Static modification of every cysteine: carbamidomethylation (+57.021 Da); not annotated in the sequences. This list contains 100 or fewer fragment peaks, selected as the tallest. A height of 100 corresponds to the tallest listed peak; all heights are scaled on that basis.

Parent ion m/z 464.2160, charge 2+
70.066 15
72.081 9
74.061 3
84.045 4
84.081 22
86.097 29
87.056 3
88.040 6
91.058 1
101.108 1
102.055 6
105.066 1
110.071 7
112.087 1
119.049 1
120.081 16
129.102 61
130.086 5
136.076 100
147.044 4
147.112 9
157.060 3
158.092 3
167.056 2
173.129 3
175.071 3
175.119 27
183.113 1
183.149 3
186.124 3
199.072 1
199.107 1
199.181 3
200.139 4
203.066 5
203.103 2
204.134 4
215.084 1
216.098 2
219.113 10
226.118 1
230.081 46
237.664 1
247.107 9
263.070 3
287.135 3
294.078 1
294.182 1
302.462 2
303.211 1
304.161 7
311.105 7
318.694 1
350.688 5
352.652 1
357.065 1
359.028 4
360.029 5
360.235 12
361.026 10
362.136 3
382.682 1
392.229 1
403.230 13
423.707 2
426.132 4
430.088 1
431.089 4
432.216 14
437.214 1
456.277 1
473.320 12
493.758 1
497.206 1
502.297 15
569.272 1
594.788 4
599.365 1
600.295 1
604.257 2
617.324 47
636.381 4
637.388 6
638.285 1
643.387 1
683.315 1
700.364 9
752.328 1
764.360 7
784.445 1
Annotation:
- y1, 175.119
- y2, 304.161
- y3, 403.230
- y4, 502.297
- y5, 617.324
- y6, 764.360
- y6++, 382.682
- b2, 311.105
- b3, 426.132
- y1-NH3, 158.092
- y2-NH3, 287.135
- y5-NH3, 600.295
- y6-CH4SO, 700.364
- b2-CH4SO, 247.107
- b3-CH4SO, 362.136
- precursor-CH4SO++, 432.216
- immonium V, 72.081
- immonium E-H2O, 84.045
- immonium D, 88.040
- immonium E, 102.055
- immonium R-NH3, 112.087
- immonium Y, 136.076
Sequence: YM(+15.99)DVVER
Match probability: 99%
Modified residues: oxidation on M2
Mass error: +0.7 ppm
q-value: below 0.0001
Protein: Transferrin (A0A7M7QMN1)
Species: Nasonia vitripennis
Looks chimeric with: AKSDSDFYIGKR, charge 3, m/z 462.90; its peaks: b2 200.139, y2 303.211, y3 360.235, y4 473.320, b6 604.257, y5 636.381

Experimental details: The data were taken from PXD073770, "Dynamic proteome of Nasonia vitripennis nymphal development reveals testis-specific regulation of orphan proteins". Sample origin: Nasonia vitripennis. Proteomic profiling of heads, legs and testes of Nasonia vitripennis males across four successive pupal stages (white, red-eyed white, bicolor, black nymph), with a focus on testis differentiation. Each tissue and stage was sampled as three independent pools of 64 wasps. The sample was digested using trypsin. Instrument | Q Exactive HF.